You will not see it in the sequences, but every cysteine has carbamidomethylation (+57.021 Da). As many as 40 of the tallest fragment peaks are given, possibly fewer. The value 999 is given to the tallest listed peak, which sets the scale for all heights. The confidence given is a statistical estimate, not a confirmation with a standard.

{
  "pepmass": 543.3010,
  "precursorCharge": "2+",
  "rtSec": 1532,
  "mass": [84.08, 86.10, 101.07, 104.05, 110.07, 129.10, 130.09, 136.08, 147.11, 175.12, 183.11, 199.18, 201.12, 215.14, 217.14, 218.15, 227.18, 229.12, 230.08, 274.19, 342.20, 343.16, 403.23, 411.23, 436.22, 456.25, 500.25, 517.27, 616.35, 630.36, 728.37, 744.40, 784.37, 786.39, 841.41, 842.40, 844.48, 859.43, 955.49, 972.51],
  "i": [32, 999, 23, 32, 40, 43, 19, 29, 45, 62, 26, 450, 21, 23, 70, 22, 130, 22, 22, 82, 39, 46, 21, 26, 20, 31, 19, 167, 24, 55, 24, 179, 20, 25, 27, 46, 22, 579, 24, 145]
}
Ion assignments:
ion	m/z
y1	175.12
y2	274.19
y3	403.23
y4	517.27
y5	630.36
y6	744.40
y7	859.43
y8	972.51
b2	227.18
b3	342.20
b4	456.25
y4-17	500.25
y7-18	841.41
y7-17	842.40
y8-17	955.49
a2	199.18
int. LD-28	201.12
int. LD	229.12
int. DN	230.08
int. LDN	343.16
L/I immonium	86.10
Best hit: ILDNINEVR
Confidence: 99%
Bond coverage: 8 of 8 | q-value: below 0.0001 | Protein: UDP-glucose:glycoprotein glucosyltransferase (NEZAVI_LOCUS8455, A0A9P0HBH6) | Stretches of unproven order: none

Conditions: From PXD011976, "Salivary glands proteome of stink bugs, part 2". The sample was taken from Nezara viridula. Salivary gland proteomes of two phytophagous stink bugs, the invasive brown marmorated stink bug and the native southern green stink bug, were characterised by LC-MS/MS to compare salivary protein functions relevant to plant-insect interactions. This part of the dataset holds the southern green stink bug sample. Sample conditions: material: salivary glands; sex and stage: mature female; extract: soluble protein extract, trypsin digest. Digest: trypsin. MS instrument: Q Exactive Plus.